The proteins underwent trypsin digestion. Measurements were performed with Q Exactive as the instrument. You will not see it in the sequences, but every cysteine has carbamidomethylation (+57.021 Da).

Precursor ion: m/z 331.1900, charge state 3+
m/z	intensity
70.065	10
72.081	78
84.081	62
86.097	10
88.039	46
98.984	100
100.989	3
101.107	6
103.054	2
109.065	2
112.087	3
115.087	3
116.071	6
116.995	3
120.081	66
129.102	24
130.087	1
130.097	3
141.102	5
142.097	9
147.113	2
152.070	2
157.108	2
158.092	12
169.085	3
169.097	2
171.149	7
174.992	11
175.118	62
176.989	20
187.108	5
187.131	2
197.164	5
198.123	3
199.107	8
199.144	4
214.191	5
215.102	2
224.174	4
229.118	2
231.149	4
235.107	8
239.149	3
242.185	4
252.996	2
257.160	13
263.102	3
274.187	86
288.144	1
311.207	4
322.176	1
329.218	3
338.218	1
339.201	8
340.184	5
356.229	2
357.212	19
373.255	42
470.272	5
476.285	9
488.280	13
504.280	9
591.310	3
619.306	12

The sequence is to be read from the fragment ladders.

From precursor m/z 331.1900 and charge 3+, the neutral mass comes to 990.548 Da.

We read the y series from the C-terminus, starting from water plus a proton (19.018):
y1 175.118: +156.100 = R
y2 274.187: +99.069 = V
y3 373.255: +99.068 = V
y4 488.280: +115.025 = D
Final y -> MH+: 503.28 = an unread stretch

Reading from the N-terminal end, the b series starts at a proton (1.007):
b2 242.185: +241.178 = a gap consistent with K + L/I
b3 357.212: +115.027 = D
b4 504.280: +147.068 = F
b5 619.306: +115.026 = D
Whole peptide (MH+, less water) minus the last b ion: 354.24 = an unread stretch

What the steps support is <gap 241.178>DFDVVR; they leave the rest open.

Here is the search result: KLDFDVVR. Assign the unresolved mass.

241.178: KL, 241.179 by calculation
Calculated mass 990.550 Da; observed 990.548 Da.

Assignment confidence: 99%
Assignments:
Imm-V: 72.08
Imm-K-NH3: 84.08
Imm-L/I: 86.10
Imm-D: 88.04
a(1): 101.11
Imm-R-NH3: 112.09
Imm-F: 120.08
y(1)-H2O: 157.11
y(1)-NH3: 158.09
int VV-CO: 171.15
y(1): 175.12
int DV-CO: 187.11
y(3)(2+): 187.13
int VV: 199.14
a(2): 214.19
int DV: 215.10
b(2)-H2O: 224.17
int LD: 229.12
int DF-CO: 235.11
b(2): 242.19
y(2)-NH3: 257.16
int DF: 263.10
y(2): 274.19
a(3): 329.22
b(3)-H2O: 339.20
b(3)-NH3: 340.18
y(3)-NH3: 356.23
b(3): 357.21
y(3): 373.26
y(4)-H2O: 470.27
a(4): 476.29
y(4): 488.28
b(4): 504.28
a(5): 591.31
b(5): 619.31